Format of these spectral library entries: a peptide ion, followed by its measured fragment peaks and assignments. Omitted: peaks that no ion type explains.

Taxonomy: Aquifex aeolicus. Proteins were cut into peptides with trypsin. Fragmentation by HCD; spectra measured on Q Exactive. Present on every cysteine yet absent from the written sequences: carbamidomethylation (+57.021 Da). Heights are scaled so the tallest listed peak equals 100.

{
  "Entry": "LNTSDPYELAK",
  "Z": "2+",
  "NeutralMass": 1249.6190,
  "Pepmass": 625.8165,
  "mz_values": [188.103, 200.140, 211.108, 216.098, 218.150, 228.134, 233.128, 261.123, 329.182, 331.234, 360.700, 390.166, 460.276, 503.250, 505.191, 513.229, 560.270, 574.287, 623.340, 720.392, 835.419, 922.450, 1005.490, 1023.498, 1119.535, 1120.516, 1137.543],
  "intensity_values": [5, 11, 20, 9, 11, 44, 4, 5, 7, 12, 7, 15, 9, 14, 4, 3, 16, 8, 5, 100, 25, 31, 3, 42, 5, 8, 13],
  "label": ["internal NT-CO", "a2+", "b2-NH3+", "internal NT", "y2+", "b2+", "internal PY-CO", "internal PY", "b3+", "y3+", "y6++", "internal PYE", "y4+", "y9-H2O++", "internal DPYE", "b5-H2O+", "y10-H2O++", "internal PYELA", "y5+", "y6+", "y7+", "y8+", "y9-H2O+", "y9+", "y10-H2O+", "y10-NH3+", "y10+"]
}
Confidence: confident

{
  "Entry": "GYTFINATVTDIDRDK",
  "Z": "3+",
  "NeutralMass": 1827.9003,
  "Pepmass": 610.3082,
  "mz_values": [173.091, 193.097, 201.123, 221.093, 221.127, 228.134, 249.123, 304.128, 322.139, 418.242, 624.313, 646.349, 680.854, 754.393, 761.374, 804.916, 805.413, 862.426, 961.494, 1062.543, 1133.579, 1247.623],
  "intensity_values": [13, 100, 14, 30, 36, 12, 30, 13, 14, 14, 28, 17, 33, 17, 17, 13, 16, 62, 31, 37, 15, 29],
  "label": ["internal AT", "a2+", "internal TV", "b2+", "internal TF-CO", "internal IN", "internal TF", "b3-H2O+", "b3+", "y3+", "y11++", "y5+", "y12++", "y13++", "y6+", "y14++", "y14++ 13C", "y7+", "y8+", "y9+", "y10+", "y11+"]
}
Confidence: confident

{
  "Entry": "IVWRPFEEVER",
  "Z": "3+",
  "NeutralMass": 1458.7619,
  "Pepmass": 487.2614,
  "mz_values": [159.091, 175.119, 185.165, 201.123, 213.159, 229.117, 287.134, 343.187, 403.230, 442.256, 453.221, 522.760, 531.272, 615.300, 615.802, 624.311, 661.311, 665.338, 673.845, 808.381, 905.434, 1044.516],
  "intensity_values": [5, 11, 28, 3, 6, 1, 1, 7, 4, 2, 2, 1, 5, 2, 2, 100, 2, 1, 46, 1, 22, 2],
  "label": ["immonium W", "y1+", "a2+", "internal EV-CO", "b2+", "internal EV", "y2-NH3+", "internal WR", "y3+", "internal VWR", "y7++", "y8-NH3++", "y8++", "y9-H2O++", "y9-NH3++", "y9++", "y5+", "y10-NH3++", "y10++", "y6+", "y7+", "y8-NH3+"]
}
Confidence: confident

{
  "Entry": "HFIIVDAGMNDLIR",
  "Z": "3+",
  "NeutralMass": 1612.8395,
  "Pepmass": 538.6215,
  "mz_values": [159.077, 175.119, 187.071, 201.123, 215.102, 229.118, 257.140, 285.134, 288.203, 380.208, 398.219, 401.286, 483.308, 511.302, 516.314, 610.370, 613.332, 630.357, 725.396, 761.397, 801.397, 818.418, 835.446, 853.459, 889.461, 1004.482],
  "intensity_values": [10, 38, 8, 17, 10, 12, 8, 41, 17, 20, 39, 28, 9, 55, 31, 13, 13, 100, 49, 20, 11, 62, 14, 30, 18, 16],
  "label": ["internal DA-CO", "y1+", "internal DA", "internal DL-CO", "internal VD", "internal DL", "a2+", "b2+", "y2+", "b3-H2O+", "b3+", "y3+", "a4+", "b4+", "y4+", "b5+", "y5-NH3+", "y5+", "b6+", "y6+", "y7-NH3+", "y7+", "b8-H2O+", "b8+", "y8+", "y9+"]
}
Confidence: confident

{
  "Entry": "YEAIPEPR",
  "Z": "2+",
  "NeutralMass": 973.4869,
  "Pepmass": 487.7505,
  "mz_values": [175.119, 255.144, 265.118, 272.171, 293.113, 364.150, 498.266, 611.353, 682.387, 811.430],
  "intensity_values": [11, 10, 57, 57, 79, 52, 100, 15, 78, 18],
  "label": ["y1+", "y2-NH3+", "a2+", "y2+", "b2+", "b3+", "y4+", "y5+", "y6+", "y7+"]
}
Confidence: confident